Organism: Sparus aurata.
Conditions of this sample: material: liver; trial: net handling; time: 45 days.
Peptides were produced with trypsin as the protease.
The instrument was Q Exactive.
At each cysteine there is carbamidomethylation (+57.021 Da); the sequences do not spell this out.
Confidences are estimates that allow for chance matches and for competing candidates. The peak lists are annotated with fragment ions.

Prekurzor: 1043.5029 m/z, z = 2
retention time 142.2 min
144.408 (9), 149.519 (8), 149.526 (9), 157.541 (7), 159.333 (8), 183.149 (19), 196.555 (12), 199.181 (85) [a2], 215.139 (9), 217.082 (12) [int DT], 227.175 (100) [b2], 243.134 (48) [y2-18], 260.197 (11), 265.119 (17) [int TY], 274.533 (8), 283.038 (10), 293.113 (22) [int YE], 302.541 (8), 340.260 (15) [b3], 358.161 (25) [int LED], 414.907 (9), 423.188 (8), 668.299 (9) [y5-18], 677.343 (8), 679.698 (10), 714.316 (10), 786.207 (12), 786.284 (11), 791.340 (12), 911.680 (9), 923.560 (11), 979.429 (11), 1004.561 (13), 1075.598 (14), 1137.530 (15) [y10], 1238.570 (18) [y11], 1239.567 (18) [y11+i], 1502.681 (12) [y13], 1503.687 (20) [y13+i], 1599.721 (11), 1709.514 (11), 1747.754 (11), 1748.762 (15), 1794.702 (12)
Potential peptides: {"LLLEDTYTSGAHVDFYEL": "fairly high"}
Mods: none
Chemical formula: C96H140N20O32
Mass error: -1.4 ppm
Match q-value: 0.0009
Protein match: Sepiapterin reductase (SPR, A0A671YBV4)
Position in protein: 252-269
Taxon: Sparus aurata
Neutral mass: 2084.991 Da
Residues the ladder does not order: E4-D5, T6-Y7, S9-L18